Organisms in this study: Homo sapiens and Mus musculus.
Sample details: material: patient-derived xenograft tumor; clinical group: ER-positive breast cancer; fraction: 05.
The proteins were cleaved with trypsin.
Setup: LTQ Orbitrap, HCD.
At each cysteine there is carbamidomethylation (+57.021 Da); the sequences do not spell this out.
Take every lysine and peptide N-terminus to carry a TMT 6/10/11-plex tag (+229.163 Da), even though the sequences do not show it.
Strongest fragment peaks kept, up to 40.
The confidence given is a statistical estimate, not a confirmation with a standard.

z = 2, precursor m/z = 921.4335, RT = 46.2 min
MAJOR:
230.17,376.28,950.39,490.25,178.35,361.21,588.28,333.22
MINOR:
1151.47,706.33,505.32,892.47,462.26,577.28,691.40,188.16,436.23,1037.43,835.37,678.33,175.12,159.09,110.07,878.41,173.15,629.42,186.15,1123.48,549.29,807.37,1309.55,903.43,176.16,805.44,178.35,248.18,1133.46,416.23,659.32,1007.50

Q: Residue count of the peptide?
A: 11 residues.

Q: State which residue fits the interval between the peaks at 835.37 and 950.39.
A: The gap is 115.02, which matches aspartate (D), residue mass 115.03.

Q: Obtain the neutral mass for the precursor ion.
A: The value is 1840.852 Da, the product of (m/z − 1.00728) and 2.

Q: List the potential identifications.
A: MESEEDSNWEK - 0.99

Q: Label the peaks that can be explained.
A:
* 376.28 = y1
* 505.32 = y2
* 691.40 = y3
* 805.44 = y4
* 892.47 = y5
* 1007.50 = y6
* 361.21 = b1
* 490.25 = b2
* 577.28 = b3
* 706.33 = b4
* 835.37 = b5
* 950.39 = b6
* 1037.43 = b7
* 1151.47 = b8
* 1133.46 = b8-H2O
* 333.22 = a1
* 462.26 = a2
* 549.29 = a3
* 678.33 = a4
* 807.37 = a5
* 1123.48 = a8
* 159.09 = imm(W)
* 230.17 = cleaved tag

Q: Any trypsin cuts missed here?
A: None present.

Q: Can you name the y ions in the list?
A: y1, y2, y3, y4, y5 and y6.

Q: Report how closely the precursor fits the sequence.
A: Calculation gives m/z 921.4350, hence an error of -1.7 ppm.

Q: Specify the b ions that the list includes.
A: b1, b2, b3, b4, b5, b6, b7 and b8.